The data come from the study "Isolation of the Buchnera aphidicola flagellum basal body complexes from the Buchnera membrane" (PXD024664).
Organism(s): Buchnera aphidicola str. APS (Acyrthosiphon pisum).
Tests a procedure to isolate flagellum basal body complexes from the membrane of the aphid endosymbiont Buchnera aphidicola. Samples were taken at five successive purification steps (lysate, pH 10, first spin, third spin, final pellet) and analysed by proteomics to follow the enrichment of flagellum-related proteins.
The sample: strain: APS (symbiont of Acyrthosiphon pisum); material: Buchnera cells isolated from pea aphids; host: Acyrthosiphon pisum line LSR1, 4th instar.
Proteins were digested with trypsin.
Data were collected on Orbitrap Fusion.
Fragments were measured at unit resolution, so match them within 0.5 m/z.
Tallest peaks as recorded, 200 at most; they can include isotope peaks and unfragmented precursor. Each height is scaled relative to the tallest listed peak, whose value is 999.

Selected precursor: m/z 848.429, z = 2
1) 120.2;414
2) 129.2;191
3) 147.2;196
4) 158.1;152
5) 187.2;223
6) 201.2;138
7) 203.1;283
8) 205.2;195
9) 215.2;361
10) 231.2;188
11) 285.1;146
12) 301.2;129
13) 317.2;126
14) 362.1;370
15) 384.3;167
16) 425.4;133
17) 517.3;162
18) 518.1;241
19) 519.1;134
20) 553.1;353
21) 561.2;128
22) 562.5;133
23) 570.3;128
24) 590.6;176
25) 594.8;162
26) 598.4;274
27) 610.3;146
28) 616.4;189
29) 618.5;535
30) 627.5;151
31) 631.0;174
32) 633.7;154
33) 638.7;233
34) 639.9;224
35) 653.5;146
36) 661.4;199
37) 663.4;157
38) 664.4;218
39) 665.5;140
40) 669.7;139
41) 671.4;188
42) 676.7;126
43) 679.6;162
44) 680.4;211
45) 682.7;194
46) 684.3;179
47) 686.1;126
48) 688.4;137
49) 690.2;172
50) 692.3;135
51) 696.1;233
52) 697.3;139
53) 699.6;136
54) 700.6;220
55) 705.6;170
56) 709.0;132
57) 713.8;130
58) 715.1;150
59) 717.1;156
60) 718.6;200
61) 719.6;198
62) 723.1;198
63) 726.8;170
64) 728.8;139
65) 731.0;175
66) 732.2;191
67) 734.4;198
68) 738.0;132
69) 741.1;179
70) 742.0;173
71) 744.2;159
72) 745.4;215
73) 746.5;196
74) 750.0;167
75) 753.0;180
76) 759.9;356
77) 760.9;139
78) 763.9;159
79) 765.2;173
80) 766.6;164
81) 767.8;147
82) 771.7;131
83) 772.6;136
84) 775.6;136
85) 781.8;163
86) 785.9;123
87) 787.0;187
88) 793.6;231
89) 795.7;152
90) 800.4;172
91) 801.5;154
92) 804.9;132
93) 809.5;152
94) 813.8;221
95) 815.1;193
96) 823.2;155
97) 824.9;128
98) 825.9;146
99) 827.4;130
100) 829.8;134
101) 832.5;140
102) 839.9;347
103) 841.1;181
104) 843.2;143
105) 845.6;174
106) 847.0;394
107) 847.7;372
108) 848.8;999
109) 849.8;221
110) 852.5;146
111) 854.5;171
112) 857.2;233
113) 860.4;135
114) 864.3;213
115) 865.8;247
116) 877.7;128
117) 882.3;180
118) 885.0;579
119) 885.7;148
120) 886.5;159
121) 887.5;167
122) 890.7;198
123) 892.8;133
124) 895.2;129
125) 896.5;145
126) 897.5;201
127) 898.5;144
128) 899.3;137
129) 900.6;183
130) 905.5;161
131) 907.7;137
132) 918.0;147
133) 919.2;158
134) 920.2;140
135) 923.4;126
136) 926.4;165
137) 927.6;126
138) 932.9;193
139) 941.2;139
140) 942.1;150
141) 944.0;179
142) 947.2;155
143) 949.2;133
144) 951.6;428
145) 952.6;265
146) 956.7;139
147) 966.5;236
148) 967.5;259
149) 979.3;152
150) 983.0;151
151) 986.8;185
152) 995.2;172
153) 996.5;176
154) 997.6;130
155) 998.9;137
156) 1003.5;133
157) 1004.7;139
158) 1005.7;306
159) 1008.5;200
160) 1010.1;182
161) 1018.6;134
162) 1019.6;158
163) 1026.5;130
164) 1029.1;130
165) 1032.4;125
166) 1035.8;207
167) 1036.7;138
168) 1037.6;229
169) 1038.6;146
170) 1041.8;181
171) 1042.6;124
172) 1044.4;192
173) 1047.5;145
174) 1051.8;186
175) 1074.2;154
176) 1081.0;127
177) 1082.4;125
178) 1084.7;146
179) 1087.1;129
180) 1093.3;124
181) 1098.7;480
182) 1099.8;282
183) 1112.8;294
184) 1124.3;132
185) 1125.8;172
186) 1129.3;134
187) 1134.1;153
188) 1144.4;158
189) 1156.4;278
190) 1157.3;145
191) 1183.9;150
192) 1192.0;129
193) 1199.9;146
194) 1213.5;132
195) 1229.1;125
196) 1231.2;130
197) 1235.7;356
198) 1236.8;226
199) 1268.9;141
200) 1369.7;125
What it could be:
1) DVFVHFSAIQSNGFK	secure
Modifications: none
Theoretical neutral mass: 1694.8417 Da
Matched intensity: 14%
Bond coverage: 9 of 14
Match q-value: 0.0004
Stretches of unproven order: D1-V2, Q10-F14
Assignments: 618.5 y11(2+), 1098.7 y10, 951.6 y9, 120.2 Imm-F, 362.1 b3, 215.2 b2, 1235.7 y11, 1099.8 y10 isotope, 598.4 b5, 952.6 y9 isotope, 793.6 y7, 1236.8 y11 isotope, 187.2 a2, 745.4 b6, 680.4 y6, 147.2 y1, 129.2 y1-18, 832.5 b7